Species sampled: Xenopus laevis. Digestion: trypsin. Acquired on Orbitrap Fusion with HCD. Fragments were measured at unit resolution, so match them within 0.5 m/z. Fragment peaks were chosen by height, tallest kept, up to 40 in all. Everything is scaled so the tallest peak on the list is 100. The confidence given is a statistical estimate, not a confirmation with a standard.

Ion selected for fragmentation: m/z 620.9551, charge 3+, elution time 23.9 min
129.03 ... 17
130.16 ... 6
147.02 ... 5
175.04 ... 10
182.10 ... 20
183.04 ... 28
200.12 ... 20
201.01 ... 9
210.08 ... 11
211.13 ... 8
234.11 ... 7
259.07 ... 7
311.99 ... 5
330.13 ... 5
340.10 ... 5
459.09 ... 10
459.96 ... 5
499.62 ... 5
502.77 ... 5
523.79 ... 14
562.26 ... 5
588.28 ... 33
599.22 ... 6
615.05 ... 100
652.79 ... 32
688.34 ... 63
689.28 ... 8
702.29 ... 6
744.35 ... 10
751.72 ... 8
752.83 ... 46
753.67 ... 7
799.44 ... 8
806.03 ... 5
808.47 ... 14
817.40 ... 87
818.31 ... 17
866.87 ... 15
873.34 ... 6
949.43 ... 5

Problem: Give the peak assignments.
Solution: 175.04 = y1, 200.12 = a2, 210.08 = b2-H2O, 340.10 = b3-NH3, 459.09 = y8++, 523.79 = y9++, 562.26 = y5, 588.28 = y10++, 615.05 = parent-H2O+++, 652.79 = y11++, 688.34 = y12++, 752.83 = y13++, 808.47 = y14-H2O++, 817.40 = y14++, 866.87 = y15++

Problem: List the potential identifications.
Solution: QVEEAEEEAQRANAMR, secure

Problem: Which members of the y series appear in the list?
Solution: y1, y5, y8, y9, y10, y11, y12, y13, y14 and y15.

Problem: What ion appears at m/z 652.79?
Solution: m/z 652.79 = y11++; the last 11 residues (EEEAQRANAMR), charge 2+.

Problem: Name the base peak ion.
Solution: The peak at m/z 615.05 is assigned to parent-H2O+++, which represents the whole peptide after loss of water.